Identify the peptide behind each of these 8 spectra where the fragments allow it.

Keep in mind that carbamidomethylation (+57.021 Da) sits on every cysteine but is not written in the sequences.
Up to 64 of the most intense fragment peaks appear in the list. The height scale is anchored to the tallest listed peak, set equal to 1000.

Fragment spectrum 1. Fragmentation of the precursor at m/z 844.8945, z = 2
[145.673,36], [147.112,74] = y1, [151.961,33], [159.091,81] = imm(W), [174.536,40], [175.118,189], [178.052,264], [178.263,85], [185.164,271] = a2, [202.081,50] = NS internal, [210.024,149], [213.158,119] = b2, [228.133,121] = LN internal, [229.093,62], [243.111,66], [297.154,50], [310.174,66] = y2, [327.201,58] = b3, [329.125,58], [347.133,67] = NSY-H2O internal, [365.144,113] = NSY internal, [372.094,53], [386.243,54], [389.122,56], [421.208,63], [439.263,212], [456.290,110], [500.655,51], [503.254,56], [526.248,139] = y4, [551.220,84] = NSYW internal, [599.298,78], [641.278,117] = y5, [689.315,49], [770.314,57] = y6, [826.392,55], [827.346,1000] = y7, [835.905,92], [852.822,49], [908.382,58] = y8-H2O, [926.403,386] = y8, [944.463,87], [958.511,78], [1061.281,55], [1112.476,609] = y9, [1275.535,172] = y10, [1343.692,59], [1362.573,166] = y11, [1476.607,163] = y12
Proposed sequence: VLNSYWVGEDS[Formyl]TYK [toss-up, 45%] or VLNSYWVGEDST[Formyl]YK [toss-up, 40%]
These differ only in where the modification sits.

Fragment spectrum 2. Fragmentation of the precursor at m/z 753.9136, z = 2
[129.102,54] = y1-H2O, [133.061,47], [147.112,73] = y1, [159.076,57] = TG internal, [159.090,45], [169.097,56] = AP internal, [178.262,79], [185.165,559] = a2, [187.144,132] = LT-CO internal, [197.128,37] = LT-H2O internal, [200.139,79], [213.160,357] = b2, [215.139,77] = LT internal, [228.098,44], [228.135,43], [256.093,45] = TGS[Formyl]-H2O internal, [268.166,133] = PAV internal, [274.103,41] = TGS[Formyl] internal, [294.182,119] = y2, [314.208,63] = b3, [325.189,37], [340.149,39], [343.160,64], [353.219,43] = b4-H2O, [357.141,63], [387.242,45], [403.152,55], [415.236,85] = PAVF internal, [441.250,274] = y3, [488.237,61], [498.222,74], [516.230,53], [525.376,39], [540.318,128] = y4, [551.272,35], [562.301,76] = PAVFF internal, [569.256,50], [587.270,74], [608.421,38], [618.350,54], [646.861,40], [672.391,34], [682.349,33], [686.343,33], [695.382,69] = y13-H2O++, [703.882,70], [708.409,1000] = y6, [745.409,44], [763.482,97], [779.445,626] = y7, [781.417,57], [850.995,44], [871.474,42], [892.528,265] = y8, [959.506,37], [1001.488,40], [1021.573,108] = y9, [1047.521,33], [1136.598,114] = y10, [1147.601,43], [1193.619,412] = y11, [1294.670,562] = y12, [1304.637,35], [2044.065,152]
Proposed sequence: VLTGS[Formyl]ELAPAVFFK [very likely, 90%]

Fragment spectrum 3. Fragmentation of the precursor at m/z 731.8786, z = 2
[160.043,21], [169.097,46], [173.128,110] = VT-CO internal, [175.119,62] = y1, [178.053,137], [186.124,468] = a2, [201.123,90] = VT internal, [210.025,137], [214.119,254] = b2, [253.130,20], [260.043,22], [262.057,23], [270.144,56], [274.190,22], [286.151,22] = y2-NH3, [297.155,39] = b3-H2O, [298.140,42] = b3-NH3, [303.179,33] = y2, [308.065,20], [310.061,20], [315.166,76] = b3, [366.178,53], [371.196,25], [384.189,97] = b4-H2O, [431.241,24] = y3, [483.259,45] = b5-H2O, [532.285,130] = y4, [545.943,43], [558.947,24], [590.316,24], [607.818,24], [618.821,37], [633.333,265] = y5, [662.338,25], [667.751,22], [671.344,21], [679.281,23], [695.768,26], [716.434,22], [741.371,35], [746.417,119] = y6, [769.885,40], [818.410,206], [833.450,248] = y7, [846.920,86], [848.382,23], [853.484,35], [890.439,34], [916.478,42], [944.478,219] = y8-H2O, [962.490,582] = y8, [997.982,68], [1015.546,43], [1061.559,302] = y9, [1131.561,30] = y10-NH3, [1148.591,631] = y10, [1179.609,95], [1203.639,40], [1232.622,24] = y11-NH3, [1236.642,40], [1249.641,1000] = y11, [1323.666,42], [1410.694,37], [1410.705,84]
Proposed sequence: NVTSVT[Formyl]SLTTQQR [very likely, 90%]

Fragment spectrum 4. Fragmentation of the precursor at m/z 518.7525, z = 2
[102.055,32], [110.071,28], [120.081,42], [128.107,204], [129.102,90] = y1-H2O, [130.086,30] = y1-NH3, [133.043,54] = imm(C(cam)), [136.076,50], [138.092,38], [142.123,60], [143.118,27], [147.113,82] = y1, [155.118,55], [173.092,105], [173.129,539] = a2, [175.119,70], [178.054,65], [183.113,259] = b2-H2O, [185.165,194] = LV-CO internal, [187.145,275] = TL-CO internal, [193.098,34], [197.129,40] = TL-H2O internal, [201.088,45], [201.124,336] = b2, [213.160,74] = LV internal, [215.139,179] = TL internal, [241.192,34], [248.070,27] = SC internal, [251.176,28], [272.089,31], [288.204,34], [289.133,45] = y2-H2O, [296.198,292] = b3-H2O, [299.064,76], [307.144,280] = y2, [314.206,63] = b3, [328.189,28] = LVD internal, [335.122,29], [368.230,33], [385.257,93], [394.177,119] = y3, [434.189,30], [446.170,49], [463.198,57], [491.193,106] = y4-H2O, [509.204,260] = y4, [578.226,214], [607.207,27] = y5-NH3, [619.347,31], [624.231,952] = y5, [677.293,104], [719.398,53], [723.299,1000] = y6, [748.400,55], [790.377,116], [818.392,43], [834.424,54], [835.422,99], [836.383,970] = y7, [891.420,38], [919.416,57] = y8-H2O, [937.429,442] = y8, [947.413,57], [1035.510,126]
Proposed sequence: VTLVDS[Formyl]SCK [very likely, 85%]

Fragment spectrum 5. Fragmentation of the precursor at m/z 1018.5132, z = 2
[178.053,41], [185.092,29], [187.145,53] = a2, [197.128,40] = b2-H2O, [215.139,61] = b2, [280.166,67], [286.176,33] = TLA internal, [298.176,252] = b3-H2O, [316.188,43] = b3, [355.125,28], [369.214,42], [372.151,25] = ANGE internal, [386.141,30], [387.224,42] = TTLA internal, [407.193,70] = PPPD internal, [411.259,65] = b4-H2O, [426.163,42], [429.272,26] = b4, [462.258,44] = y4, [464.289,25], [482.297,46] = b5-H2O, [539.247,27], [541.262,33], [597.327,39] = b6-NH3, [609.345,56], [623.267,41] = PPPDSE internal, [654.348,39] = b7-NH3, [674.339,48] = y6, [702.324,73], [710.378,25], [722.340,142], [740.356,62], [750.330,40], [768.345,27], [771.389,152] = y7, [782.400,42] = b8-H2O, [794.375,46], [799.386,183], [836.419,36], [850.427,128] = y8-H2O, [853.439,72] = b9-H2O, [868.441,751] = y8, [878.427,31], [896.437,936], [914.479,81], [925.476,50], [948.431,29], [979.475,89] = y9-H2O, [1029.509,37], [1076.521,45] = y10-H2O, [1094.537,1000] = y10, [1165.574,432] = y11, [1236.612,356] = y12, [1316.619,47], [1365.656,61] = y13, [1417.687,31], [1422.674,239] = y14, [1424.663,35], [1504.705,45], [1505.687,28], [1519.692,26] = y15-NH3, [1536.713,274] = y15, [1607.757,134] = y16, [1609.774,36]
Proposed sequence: LTTLANGEAAPT[Formyl]PPPDSEVK [likely, 70%]

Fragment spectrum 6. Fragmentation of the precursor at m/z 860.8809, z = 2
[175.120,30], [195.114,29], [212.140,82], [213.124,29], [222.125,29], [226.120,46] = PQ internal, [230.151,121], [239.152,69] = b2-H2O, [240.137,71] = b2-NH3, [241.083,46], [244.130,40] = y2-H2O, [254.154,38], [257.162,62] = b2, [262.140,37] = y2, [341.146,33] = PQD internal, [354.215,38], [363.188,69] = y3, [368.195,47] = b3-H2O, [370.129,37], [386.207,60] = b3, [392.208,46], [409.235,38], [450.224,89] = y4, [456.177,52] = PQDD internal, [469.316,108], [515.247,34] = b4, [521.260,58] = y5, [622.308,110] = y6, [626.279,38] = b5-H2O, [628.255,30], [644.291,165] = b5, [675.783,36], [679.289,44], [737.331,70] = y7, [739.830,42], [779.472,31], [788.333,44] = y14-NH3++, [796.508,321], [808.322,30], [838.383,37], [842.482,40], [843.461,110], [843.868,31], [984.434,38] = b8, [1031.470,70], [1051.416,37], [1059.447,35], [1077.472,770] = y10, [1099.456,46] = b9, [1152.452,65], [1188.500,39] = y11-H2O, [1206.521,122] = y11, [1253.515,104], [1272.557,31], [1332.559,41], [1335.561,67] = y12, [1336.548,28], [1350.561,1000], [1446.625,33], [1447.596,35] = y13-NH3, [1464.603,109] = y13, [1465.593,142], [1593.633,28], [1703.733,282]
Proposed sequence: KQEEEPQDDTASTS[Formyl]K [very likely, 90%]

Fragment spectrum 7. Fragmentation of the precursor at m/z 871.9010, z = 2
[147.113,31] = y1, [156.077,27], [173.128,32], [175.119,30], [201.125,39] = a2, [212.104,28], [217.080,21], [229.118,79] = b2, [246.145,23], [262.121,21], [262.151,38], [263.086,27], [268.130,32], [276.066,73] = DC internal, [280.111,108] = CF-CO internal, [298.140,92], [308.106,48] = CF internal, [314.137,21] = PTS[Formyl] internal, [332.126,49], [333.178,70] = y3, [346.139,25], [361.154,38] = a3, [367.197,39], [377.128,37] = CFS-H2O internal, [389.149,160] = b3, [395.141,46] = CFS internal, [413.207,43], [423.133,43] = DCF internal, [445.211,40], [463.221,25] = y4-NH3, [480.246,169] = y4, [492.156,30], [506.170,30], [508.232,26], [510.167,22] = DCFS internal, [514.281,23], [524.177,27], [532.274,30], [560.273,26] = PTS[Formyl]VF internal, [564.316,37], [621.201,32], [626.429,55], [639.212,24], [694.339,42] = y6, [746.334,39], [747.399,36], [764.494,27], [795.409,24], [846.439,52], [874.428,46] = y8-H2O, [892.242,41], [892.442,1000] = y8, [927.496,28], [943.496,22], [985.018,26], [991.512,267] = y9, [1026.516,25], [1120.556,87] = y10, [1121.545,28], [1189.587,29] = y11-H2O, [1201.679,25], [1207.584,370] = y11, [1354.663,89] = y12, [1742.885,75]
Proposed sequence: IDCFSEVPTS[Formyl]VFGEK [very likely, 85%]

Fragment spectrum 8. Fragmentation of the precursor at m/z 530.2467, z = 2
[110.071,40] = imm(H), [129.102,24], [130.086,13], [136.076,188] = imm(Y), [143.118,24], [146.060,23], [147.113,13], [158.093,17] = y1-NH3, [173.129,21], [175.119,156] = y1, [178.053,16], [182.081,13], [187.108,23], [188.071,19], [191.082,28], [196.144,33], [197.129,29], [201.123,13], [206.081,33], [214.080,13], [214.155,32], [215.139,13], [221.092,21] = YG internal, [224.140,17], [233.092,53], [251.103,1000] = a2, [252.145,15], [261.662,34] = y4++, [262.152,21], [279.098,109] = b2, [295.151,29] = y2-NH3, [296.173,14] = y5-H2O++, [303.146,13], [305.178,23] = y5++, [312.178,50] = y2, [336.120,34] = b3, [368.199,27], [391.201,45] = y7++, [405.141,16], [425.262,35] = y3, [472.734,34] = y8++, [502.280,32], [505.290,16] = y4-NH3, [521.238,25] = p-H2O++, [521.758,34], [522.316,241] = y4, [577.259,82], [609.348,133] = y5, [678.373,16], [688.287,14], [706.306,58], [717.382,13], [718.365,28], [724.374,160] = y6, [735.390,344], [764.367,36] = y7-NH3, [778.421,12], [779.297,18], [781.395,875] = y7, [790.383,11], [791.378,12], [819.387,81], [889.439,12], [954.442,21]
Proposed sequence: DYGS[Formyl]SPLHR [very likely, 90%]

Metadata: The origin of the sample is Mus musculus. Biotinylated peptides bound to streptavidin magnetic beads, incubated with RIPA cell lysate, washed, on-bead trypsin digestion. Recorded for this sample: strain: EGFP-SSC cell line; material: spermatogonial stem cell lysate; treatment: H3K9me2 peptide bait; time: 48 h differentiation co-culture; extract: biotin-streptavidin peptide pull-down, on-bead digest. The digestion used trypsin. Spectra were acquired on Orbitrap Fusion Lumos. Charge deconvolution was applied to those fragments whose charge was readable.